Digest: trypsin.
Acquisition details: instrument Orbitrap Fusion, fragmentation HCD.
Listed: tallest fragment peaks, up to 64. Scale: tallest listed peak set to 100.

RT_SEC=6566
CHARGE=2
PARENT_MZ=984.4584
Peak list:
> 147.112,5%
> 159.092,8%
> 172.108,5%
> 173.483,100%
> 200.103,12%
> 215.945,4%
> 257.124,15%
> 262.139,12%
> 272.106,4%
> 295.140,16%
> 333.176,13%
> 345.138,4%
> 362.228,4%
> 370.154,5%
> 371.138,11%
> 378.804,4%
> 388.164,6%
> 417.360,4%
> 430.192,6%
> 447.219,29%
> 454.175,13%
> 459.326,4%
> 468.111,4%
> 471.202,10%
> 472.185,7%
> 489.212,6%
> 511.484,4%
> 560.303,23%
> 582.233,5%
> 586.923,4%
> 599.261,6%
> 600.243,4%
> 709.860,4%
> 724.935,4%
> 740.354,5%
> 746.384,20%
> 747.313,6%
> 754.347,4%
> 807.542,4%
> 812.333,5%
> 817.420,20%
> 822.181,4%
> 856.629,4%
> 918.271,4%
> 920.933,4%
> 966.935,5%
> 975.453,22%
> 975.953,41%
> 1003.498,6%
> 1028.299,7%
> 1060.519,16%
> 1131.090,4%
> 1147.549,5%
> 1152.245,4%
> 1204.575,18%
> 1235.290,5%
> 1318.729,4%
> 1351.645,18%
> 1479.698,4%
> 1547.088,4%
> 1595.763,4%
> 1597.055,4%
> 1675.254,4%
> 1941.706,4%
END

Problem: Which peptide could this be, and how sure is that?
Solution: QAGMTQFGSGWAWLNADK
ID confidence: secure

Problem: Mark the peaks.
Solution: {"147.112": "y1", "262.139": "y2", "333.176": "y3", "447.219": "y4", "560.303": "y5", "746.384": "y6", "817.420": "y7", "1003.498": "y8", "1060.519": "y9", "1147.549": "y10", "1204.575": "y11", "1351.645": "y12", "1479.698": "y13", "740.354": "y13^2", "200.103": "b2", "257.124": "b3", "388.164": "b4", "489.212": "b5", "430.192": "y4-17", "370.154": "b4-18", "371.138": "b4-17", "471.202": "b5-18", "472.185": "b5-17", "599.261": "b6-18", "600.243": "b6-17", "747.313": "b7-17", "172.108": "a2", "975.453": "precursor-18^2", "159.092": "imm. W", "975.953": "precursor-18^2 M+1"}

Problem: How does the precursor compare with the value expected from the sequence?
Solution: By calculation the m/z is 984.4571, which means an error of +1.4 ppm.

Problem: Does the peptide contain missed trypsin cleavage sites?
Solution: The peptide contains none.

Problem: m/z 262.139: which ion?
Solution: The peak at m/z 262.139 is assigned to y2, which represents the last 2 residues (DK), charge 1+.